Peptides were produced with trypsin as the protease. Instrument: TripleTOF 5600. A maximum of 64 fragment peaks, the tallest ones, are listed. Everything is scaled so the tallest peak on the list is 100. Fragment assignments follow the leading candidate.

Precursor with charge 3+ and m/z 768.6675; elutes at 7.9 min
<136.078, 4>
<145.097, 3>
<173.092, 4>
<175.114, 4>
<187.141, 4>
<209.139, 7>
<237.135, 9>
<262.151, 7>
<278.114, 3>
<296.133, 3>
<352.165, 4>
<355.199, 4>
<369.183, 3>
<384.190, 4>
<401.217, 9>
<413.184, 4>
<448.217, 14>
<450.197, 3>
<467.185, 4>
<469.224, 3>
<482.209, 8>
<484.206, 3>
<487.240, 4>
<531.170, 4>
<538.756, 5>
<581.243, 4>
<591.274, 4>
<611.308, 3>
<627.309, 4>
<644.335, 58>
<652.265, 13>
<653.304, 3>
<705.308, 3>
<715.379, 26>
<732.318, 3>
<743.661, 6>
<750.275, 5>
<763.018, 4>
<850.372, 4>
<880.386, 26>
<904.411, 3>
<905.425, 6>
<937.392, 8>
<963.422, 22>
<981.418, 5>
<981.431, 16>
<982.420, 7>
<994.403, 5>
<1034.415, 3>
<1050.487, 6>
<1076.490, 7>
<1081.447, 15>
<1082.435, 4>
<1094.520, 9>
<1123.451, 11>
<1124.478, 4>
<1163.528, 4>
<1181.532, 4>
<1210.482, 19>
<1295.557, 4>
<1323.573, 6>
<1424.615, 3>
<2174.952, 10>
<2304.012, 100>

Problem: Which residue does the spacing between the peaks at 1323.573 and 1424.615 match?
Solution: The residue matching the gap of 101.042 is threonine (T), residue mass 101.048.

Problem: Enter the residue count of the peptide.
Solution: Number of residues: 19.

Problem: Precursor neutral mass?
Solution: 2302.981 Da, which is the difference m/z − 1.00728 multiplied by 3.

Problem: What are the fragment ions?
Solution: [(262.15, "y(2)+ +SR"), (448.22, "y(4)+ +GE"), (644.34, "y(6)+ +PV"), (715.38, "y(7)+ +A"), (1123.45, "y(8)+ +C(+305.07)"), (1210.48, "y(9)+ +S"), (1323.57, "y(10)+ +L"), (1424.62, "y(11)+ +T"), (1034.42, "y(17)++"), (237.14, "b(2)+ +HV"), (352.17, "b(3)+ +D"), (467.19, "b(4)+ +D"), (652.27, "b(6)+ +NA"), (880.39, "b(8)+ +DI"), (981.43, "b(9)+ +T"), (1094.52, "b(10)+ +L"), (1181.53, "b(11)+ +S"), (591.27, "b(11)++"), (627.31, "y(6)-NH3+"), (750.28, "b(7)-NH3+"), (963.42, "b(9)-H2O+"), (482.21, "b(9)-H2O++"), (1076.49, "b(10)-H2O+"), (538.76, "b(10)-H2O++"), (1163.53, "b(11)-H2O+"), (209.14, "a(2)+")]

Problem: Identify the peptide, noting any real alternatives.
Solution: {"HVDDNADITLSC(+305.07)APVGESR": "90%"}